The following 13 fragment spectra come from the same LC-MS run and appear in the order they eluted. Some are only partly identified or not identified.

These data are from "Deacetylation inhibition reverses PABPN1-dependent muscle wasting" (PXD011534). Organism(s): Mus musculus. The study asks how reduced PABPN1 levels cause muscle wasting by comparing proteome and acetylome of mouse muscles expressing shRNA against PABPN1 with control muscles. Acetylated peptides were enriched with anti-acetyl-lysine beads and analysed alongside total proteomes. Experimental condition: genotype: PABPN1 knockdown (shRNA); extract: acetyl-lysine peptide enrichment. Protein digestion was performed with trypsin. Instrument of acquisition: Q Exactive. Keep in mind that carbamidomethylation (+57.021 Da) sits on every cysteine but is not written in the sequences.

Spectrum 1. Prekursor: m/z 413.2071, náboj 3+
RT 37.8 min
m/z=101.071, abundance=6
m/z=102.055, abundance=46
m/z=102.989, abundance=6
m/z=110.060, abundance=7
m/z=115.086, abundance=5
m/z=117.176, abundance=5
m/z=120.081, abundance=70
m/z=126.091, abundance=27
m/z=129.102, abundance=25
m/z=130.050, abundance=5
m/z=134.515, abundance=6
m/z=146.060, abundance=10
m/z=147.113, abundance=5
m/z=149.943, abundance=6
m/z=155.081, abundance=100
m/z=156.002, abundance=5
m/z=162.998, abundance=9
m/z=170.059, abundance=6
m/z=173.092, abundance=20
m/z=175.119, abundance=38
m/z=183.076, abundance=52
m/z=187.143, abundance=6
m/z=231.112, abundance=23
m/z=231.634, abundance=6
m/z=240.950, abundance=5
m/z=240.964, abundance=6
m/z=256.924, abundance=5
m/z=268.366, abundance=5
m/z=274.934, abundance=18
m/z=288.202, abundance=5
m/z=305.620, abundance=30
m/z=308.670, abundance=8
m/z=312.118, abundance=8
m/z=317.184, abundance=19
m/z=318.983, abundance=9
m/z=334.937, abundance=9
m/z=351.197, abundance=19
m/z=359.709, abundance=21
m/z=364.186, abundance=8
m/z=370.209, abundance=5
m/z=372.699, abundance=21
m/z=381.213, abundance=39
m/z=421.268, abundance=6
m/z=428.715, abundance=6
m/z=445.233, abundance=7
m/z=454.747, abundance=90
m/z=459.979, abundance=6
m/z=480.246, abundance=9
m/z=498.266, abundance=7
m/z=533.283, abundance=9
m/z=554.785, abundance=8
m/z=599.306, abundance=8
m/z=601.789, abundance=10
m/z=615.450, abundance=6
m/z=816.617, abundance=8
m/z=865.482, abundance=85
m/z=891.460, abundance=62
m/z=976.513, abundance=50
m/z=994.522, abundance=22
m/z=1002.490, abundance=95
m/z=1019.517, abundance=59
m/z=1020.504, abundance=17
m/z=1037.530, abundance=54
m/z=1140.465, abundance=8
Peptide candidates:
  EAEFQK[Carbamyl]MRR [strong]
What each peak is: 101.071 imm(Q) | 102.055 a(1) | 120.081 imm(F) | 173.092 a(2) | 175.119 y(1) | 183.076 b(2)-18 | 231.634 y(3)^2+ | 308.670 y(4)-17^2+ | 312.118 b(3)-18 | 317.184 y(4)^2+ | 372.699 y(5)-17^2+ | 381.213 y(5)^2+ | 445.233 y(3)-17 | 454.747 y(6)^2+ | 554.785 y(8)^2+ | 891.460 y(6)-17 | 1019.517 y(7)-18 | 1020.504 y(7)-17 | 1037.530 y(7)

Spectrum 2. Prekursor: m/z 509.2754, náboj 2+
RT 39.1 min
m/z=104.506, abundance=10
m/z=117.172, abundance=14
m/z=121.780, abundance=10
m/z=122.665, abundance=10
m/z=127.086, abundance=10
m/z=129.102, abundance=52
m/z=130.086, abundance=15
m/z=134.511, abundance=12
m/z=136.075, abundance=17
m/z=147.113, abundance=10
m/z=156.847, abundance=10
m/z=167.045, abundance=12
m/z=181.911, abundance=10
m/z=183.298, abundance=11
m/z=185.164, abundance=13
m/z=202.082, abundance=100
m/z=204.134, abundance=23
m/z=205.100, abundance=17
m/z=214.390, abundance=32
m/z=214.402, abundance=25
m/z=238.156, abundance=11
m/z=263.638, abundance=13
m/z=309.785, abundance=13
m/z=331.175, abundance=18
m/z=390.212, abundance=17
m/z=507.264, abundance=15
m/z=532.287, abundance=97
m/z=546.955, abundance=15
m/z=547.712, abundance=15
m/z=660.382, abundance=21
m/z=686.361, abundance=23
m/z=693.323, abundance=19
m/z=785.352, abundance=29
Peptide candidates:
  SNIK[Acetyl]AAWGK selected as M+1 [strong]
What each peak is: 129.102 y(1)-18 | 130.086 y(1)-17 | 147.113 y(1) | 202.082 b(2) | 204.134 y(2) | 390.212 y(3) | 532.287 y(5)

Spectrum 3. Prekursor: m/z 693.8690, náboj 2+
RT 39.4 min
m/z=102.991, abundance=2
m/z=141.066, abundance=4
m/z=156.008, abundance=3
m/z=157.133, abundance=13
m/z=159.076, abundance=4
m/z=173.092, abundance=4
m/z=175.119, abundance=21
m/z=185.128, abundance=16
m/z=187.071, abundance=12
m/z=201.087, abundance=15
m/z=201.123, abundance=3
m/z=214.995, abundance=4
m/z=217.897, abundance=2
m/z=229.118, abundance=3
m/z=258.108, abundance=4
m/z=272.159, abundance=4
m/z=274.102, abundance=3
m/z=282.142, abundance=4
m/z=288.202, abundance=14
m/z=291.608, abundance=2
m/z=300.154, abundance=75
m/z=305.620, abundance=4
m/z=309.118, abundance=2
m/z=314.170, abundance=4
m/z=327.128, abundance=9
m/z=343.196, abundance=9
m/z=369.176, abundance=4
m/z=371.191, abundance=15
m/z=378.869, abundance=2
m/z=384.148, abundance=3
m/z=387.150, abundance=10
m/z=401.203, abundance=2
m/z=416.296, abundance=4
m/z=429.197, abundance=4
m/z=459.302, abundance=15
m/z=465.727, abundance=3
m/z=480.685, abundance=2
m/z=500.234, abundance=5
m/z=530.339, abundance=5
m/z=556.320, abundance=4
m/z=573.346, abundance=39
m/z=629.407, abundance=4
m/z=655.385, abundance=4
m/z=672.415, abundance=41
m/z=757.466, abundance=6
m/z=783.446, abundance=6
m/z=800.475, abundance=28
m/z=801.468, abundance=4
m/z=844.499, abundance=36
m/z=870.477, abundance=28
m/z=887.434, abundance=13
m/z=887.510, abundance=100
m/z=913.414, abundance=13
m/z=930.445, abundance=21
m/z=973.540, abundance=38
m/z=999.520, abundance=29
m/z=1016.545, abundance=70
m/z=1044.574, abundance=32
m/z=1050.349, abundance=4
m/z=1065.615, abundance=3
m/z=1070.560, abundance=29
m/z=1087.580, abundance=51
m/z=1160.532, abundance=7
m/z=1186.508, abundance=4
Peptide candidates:
  ADIAESQVNK[Carbamyl]LR [strong]
What each peak is: 157.133 int IA-28 | 159.076 a(2) | 173.092 int AE-28 | 175.119 y(1) | 185.128 int IA | 187.071 b(2) | 201.087 int AE | 201.123 int DI-28 | 229.118 int DI | 272.159 a(3) | 282.142 b(3)-18 | 288.202 y(2) | 300.154 b(3) | 314.170 int IAE | 343.196 a(4) | 371.191 b(4) | 401.203 int IAES | 429.197 int DIAE | 459.302 y(3) | 500.234 b(5) | 556.320 y(4)-17 | 573.346 y(4) | 655.385 y(5)-17 | 672.415 y(5) | 783.446 y(6)-17 | 800.475 y(6) | 870.477 y(7)-17 | 887.510 y(7) | 999.520 y(8)-17 | 1016.545 y(8) | 1070.560 y(9)-17 | 1087.580 y(9)

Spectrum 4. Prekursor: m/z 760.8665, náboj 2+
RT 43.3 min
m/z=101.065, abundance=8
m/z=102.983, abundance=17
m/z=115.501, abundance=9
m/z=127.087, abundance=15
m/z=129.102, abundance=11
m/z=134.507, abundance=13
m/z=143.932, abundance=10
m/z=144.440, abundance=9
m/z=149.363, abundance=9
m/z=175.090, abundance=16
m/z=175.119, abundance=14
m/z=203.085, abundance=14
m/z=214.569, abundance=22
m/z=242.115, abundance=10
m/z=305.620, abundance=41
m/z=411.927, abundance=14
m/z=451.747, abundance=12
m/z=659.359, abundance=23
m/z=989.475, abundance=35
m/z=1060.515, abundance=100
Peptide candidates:
  AMSK[Acetyl]ANSEVAQWR selected as M+1 [strong]
What each peak is: 175.090 a(2) | 175.119 y(1) | 203.085 b(2) | 659.359 y(5) | 989.475 y(8) | 1060.515 y(9)

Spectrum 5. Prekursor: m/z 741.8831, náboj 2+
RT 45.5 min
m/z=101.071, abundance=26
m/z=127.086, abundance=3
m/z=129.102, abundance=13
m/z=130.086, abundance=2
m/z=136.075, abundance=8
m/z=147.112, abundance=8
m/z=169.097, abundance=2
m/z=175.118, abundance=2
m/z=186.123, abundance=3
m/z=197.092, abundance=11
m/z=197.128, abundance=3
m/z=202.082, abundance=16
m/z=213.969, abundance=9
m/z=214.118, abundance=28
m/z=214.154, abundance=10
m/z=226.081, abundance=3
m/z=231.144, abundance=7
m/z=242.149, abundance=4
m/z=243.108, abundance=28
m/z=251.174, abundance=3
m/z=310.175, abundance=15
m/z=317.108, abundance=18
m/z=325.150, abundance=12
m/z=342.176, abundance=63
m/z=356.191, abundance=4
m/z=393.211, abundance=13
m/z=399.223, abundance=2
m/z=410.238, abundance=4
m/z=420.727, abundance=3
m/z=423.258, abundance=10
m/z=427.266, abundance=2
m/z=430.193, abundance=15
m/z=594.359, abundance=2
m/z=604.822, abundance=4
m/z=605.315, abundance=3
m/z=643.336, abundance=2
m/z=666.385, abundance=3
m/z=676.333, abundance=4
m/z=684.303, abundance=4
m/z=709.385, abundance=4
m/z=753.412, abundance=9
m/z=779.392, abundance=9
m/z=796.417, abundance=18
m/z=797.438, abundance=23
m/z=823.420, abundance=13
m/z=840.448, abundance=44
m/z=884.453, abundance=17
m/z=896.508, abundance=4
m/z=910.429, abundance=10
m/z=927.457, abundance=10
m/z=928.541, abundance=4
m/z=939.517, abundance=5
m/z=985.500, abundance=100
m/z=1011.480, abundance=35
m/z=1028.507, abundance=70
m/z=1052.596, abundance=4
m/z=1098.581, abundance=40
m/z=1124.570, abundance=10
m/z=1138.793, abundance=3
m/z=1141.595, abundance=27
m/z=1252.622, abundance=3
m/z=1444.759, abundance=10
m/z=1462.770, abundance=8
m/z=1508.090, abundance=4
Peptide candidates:
  VNQITMSDK[Carbamyl]LYK [strong]
What each peak is: 101.071 imm(Q) | 129.102 y(1)-18 | 130.086 y(1)-17 | 136.075 imm(Y) | 147.112 y(1) | 186.123 a(2) | 197.092 b(2)-17 | 214.118 b(2) | 214.154 int QI-28 | 242.149 int QI | 243.108 int NQ | 310.175 y(2) | 325.150 b(3)-17 | 342.176 b(3) | 356.191 int NQI | 423.258 y(3) | 594.359 y(4) | 709.385 y(5) | 779.392 y(6)-17 | 796.417 y(6) | 910.429 y(7)-17 | 927.457 y(7) | 1011.480 y(8)-17 | 1028.507 y(8) | 1124.570 y(9)-17 | 1141.595 y(9) | 1252.622 y(10)-17

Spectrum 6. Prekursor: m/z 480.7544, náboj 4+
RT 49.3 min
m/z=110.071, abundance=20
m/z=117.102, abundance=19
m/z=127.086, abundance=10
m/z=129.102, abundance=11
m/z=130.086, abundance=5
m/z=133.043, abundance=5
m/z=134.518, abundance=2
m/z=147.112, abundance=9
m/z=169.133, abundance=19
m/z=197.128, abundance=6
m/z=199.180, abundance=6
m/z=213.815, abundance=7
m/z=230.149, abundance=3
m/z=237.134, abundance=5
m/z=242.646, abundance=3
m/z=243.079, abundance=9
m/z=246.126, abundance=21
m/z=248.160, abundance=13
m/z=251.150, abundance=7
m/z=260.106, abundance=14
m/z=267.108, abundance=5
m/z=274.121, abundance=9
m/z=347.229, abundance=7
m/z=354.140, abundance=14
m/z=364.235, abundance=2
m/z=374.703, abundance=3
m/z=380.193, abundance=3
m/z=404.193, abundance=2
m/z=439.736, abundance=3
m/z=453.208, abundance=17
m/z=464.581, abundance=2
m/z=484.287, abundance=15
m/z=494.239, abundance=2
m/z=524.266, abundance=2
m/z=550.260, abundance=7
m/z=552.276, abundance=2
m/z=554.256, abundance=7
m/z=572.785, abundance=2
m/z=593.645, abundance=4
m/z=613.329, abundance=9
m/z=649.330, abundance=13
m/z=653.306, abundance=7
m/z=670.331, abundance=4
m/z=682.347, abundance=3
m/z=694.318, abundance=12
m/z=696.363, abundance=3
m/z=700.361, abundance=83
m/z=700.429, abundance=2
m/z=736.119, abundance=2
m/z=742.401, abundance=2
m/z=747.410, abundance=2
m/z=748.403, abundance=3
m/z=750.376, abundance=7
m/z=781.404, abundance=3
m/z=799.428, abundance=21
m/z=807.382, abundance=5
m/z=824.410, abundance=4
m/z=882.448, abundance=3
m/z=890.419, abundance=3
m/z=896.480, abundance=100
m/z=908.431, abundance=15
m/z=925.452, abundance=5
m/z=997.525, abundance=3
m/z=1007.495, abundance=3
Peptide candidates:
  VCLLHEK[Acetyl]TPVSEHVTK selected as M+1 [very strong]
What each peak is: 110.071 imm(H) | 129.102 y(1)-18 | 130.086 y(1)-17 | 133.043 imm(C(cam)) | 147.112 y(1) | 169.133 int PV-28 | 197.128 int PV | 230.149 y(2)-18 | 237.134 int HV | 242.646 y(4)^2+ | 246.126 int CL-28 | 248.160 y(2) | 251.150 int LH | 260.106 b(2) | 267.108 int HE | 274.121 int CL | 347.229 y(3) | 354.140 int SEH | 364.235 int LLH | 380.193 int LHE | 439.736 y(8)-18^2+ | 453.208 int VSEH | 484.287 y(4) | 524.266 int CLLH | 550.260 int PVSEH | 552.276 b(9)-17^2+ | 613.329 y(5) | 649.330 int PVSEHV | 682.347 y(6)-18 | 700.361 y(6) | 799.428 y(7) | 896.480 y(8) | 997.525 y(9)

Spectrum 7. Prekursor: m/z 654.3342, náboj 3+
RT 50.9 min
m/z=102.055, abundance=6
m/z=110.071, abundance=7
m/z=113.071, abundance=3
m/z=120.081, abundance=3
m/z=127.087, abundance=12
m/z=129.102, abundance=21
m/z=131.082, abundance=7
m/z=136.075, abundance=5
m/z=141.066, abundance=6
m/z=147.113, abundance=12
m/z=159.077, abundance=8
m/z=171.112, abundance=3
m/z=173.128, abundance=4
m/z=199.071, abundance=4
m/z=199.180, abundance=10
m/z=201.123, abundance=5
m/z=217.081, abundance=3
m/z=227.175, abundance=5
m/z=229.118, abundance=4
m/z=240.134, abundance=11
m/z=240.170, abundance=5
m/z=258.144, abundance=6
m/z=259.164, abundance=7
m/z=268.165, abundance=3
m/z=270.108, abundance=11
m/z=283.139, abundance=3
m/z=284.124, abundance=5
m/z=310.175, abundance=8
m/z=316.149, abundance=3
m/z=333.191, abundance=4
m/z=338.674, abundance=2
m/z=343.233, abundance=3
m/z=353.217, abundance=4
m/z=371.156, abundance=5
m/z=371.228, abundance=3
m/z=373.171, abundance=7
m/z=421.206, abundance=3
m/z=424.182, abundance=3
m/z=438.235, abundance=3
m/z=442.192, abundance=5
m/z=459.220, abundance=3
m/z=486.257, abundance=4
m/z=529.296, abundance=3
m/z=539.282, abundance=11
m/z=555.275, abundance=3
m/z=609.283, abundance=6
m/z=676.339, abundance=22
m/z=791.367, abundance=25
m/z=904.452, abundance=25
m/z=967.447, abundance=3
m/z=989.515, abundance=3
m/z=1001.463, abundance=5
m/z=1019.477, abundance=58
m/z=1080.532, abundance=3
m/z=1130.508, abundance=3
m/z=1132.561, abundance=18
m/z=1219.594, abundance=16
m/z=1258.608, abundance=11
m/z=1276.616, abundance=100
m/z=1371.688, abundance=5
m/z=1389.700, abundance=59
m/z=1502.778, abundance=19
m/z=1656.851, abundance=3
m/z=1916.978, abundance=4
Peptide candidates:
  ASEK[Acetyl]LLGSIDIDHTQYK selected as M+1 [very strong]
What each peak is: 102.055 imm(E) | 110.071 imm(H) | 129.102 y(1)-18 | 131.082 a(2) | 136.075 imm(Y) | 141.066 b(2)-18 | 147.113 y(1) | 159.077 b(2) | 171.112 int LG | 173.128 int SI-28 | 199.071 int SE-18 | 199.180 int LL-28 | 201.123 int SI | 217.081 int SE | 227.175 int LL | 229.118 int ID | 240.134 int LGS-18 | 258.144 int LGS | 270.108 b(3)-18 | 310.175 y(2) | 316.149 int SID | 338.674 y(5)^2+ | 371.228 int LLGS | 373.171 int GSID | 421.206 y(3)-17 | 438.235 y(3) | 539.282 y(4) | 676.339 y(5) | 791.367 y(6) | 904.452 y(7) | 1001.463 y(8)-18 | 1019.477 y(8) | 1132.561 y(9) | 1219.594 y(10) | 1258.608 y(11)-18 | 1276.616 y(11) | 1371.688 y(12)-18 | 1389.700 y(12) | 1502.778 y(13)

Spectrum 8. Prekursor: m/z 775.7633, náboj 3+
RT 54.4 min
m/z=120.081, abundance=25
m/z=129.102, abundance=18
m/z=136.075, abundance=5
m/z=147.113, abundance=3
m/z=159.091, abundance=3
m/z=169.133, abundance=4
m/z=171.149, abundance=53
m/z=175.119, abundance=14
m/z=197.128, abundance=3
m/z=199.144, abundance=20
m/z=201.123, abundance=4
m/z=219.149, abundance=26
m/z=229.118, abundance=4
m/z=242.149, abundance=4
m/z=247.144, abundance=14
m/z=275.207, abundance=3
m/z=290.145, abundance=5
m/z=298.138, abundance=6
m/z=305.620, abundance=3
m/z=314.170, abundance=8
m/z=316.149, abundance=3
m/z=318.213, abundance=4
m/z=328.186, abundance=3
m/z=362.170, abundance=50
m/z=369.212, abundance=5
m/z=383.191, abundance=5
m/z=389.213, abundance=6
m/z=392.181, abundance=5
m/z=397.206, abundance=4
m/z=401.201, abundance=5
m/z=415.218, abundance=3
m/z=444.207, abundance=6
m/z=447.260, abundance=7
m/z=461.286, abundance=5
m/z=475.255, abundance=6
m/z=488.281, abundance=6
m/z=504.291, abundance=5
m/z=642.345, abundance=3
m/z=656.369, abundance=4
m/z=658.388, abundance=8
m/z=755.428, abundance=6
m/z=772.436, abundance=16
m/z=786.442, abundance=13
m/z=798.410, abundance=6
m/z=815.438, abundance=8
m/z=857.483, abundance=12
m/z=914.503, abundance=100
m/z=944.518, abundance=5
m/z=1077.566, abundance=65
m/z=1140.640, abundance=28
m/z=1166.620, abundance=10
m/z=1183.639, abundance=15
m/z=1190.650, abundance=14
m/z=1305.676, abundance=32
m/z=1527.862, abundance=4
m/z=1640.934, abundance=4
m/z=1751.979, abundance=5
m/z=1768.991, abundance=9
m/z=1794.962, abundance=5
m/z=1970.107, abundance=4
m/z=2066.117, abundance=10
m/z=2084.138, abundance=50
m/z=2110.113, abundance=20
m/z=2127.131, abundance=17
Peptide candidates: unassigned

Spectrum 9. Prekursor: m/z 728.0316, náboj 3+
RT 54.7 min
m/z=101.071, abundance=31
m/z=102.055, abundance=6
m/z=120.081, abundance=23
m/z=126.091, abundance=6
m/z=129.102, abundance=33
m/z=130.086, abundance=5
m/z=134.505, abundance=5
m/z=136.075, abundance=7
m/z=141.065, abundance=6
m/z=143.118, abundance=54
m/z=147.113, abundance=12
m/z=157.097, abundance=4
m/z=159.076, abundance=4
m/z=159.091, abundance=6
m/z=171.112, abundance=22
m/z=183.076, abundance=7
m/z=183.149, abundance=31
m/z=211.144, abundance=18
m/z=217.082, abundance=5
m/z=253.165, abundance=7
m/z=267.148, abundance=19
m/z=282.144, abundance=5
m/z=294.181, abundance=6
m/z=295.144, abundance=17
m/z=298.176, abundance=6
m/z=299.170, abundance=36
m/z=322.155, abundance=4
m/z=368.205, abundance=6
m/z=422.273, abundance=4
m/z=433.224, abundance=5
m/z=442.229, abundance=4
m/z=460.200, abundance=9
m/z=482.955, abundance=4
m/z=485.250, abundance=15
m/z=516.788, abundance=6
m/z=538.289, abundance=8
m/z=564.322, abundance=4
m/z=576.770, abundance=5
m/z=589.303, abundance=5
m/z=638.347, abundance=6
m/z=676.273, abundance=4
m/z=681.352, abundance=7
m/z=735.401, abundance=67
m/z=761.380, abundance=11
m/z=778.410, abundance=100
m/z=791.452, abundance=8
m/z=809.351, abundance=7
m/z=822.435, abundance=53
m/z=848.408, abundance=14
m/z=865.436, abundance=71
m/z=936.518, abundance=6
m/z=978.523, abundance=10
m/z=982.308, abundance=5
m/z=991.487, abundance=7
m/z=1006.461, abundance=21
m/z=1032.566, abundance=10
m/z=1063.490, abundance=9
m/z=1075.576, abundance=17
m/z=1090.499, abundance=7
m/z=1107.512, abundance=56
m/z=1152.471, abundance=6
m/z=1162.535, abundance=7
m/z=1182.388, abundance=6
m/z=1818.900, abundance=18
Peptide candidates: no reliable match

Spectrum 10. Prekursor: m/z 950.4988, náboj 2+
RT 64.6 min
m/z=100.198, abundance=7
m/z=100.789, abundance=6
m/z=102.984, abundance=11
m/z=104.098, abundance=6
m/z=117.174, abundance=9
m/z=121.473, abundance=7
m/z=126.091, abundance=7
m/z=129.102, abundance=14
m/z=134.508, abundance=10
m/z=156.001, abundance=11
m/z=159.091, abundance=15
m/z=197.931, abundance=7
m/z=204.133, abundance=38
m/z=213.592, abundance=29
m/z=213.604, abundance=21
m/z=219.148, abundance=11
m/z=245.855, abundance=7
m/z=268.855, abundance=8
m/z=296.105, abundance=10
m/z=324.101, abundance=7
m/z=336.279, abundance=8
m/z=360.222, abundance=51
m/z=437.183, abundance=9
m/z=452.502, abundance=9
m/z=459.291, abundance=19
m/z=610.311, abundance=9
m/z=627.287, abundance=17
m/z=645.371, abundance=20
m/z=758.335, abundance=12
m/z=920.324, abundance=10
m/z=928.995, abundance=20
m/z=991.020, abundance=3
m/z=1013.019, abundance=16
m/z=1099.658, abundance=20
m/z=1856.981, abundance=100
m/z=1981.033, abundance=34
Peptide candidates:
  FVENHMGVAVK[Acetyl]WVGVGK selected as M+1 [strong]
What each peak is: 126.091 imm(K(ac)-17) | 129.102 y(1)-18 | 159.091 imm(W) | 204.133 y(2) | 219.148 a(2) | 360.222 y(4) | 459.291 y(5) | 627.287 b(5) | 645.371 y(6)

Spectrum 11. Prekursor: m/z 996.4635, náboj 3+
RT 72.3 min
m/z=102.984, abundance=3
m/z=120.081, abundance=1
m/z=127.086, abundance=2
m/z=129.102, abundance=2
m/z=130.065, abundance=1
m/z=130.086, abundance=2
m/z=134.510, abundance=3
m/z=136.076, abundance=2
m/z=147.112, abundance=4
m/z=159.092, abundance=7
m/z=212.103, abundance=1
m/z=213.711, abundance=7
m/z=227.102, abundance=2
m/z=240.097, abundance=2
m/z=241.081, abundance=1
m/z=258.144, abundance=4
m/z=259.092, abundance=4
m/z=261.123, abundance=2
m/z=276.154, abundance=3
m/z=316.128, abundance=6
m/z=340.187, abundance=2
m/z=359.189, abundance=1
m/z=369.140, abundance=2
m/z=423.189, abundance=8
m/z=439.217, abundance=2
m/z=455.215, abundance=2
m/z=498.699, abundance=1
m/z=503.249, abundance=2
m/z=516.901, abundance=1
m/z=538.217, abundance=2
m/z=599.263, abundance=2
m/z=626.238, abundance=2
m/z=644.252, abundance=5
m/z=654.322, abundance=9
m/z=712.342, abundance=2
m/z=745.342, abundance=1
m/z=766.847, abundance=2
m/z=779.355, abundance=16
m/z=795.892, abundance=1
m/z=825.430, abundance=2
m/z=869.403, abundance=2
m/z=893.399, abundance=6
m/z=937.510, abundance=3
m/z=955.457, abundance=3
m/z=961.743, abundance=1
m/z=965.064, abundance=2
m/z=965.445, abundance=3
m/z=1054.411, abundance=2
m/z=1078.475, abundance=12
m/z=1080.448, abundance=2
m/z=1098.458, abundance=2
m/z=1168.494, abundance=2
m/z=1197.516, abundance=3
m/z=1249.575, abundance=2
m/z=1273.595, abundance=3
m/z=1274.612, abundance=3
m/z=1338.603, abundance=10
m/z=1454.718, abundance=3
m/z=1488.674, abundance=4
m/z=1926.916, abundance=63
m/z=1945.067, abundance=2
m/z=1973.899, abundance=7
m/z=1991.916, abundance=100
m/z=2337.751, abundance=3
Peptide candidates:
  QQEEEPEIDVWELLK[Acetyl]NANPNEYEK selected as M+1 [strong]
What each peak is: 129.102 y(1)-18 | 130.086 y(1)-17 | 136.076 imm(Y) | 147.112 y(1) | 159.092 imm(W) | 240.097 b(2)-17 | 258.144 y(2)-18 | 276.154 y(2) | 340.187 int PEI | 369.140 b(3)-17 | 439.217 y(3) | 455.215 int PEID | 626.238 b(5)-18 | 644.252 b(5) | 779.355 y(6) | 893.399 y(7) | 1078.475 y(9) | 1080.448 b(9)-18 | 1098.458 b(9) | 1197.516 b(10)

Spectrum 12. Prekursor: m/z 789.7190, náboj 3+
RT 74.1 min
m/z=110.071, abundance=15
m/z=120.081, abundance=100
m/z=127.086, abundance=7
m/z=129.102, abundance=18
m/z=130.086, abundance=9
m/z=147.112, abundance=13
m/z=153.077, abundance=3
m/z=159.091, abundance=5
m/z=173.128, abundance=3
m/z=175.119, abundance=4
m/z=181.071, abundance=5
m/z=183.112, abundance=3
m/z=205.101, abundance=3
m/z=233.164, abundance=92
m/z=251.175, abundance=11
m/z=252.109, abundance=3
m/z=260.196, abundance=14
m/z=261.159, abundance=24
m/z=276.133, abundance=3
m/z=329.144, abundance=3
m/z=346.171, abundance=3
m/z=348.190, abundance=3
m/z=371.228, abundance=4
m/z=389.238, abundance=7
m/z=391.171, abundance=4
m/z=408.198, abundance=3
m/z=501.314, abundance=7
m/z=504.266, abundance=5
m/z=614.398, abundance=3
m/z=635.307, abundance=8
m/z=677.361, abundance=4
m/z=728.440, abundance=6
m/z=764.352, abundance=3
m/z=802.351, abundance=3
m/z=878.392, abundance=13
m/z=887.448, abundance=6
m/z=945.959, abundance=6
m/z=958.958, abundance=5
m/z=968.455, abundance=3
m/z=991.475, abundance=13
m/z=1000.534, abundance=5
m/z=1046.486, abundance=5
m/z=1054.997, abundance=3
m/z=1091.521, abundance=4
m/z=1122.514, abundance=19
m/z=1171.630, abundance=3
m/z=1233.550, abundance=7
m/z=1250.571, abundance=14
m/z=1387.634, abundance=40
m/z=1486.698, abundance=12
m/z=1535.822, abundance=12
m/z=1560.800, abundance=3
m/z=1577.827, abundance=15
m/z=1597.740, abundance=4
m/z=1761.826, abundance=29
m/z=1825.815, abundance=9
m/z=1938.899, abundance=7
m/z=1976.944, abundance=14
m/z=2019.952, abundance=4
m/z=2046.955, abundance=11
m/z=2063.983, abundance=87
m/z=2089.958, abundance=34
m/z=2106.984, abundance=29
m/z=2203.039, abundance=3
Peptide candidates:
  FLSSK[Acetyl]FQVHQMLNEMDELK selected as M+1 [very strong]
What each peak is: 110.071 imm(H) | 120.081 imm(F) | 129.102 y(1)-18 | 130.086 y(1)-17 | 147.112 y(1) | 233.164 a(2) | 260.196 y(2) | 261.159 b(2) | 276.133 int FQ | 348.190 b(3) | 371.228 y(3)-18 | 389.238 y(3) | 504.266 y(4) | 635.307 y(5) | 764.352 y(6) | 878.392 y(7) | 991.475 y(8) | 1122.514 y(9) | 1233.550 y(10)-17 | 1250.571 y(10) | 1387.634 y(11) | 1486.698 y(12) | 1597.740 y(13)-17 | 1761.826 y(14)

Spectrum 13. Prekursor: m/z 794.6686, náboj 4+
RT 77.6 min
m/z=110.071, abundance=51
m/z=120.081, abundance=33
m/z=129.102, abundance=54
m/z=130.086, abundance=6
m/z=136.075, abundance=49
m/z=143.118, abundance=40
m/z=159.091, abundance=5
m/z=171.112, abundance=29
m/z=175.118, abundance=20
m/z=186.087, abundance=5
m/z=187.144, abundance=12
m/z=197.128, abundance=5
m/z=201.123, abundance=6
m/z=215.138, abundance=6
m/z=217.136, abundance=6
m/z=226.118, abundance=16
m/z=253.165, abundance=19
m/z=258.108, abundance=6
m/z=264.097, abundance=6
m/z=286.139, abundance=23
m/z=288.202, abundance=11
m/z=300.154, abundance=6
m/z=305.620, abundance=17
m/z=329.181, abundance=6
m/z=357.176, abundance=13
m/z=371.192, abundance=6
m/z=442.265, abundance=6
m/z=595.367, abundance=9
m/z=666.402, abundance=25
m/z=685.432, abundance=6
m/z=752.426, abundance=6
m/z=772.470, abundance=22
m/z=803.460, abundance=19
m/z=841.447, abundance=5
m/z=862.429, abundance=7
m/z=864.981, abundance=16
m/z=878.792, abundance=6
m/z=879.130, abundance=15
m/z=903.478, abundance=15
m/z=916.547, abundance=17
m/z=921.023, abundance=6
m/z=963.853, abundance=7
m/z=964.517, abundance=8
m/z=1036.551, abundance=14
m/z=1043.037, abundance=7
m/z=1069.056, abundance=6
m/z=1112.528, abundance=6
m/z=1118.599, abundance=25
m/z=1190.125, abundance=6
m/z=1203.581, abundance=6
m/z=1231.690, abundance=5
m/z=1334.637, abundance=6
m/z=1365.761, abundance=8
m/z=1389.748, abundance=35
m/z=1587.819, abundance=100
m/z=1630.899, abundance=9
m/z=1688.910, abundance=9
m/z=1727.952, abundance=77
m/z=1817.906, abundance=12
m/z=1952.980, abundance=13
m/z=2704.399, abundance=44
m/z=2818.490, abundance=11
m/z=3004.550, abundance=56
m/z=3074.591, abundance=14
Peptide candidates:
  VADALANAAGHLDDLPGALSALSDLHAHK[Acetyl]LR selected as M+1 [strong]
What each peak is: 110.071 imm(H) | 143.118 a(2) | 171.112 b(2) | 175.118 y(1) | 186.087 int AN | 201.123 int LS | 226.118 int PGA | 258.108 int ADA | 286.139 b(3) | 288.202 y(2) | 300.154 int DAL | 329.181 a(4) | 357.176 b(4) | 371.192 int ADAL | 595.367 y(4) | 666.402 y(5) | 803.460 y(6) | 878.792 y(25)^3+ | 879.130 y(25)^3+ iso1 | 916.547 y(7) | 921.023 y(17)^2+ | 963.853 y(28)^3+ | 1118.599 y(9) | 1231.690 y(10) | 1334.637 b(14) | 1389.748 y(12) | 1630.899 y(15) | 1727.952 y(16) | 2818.490 y(27) | 3004.550 y(29)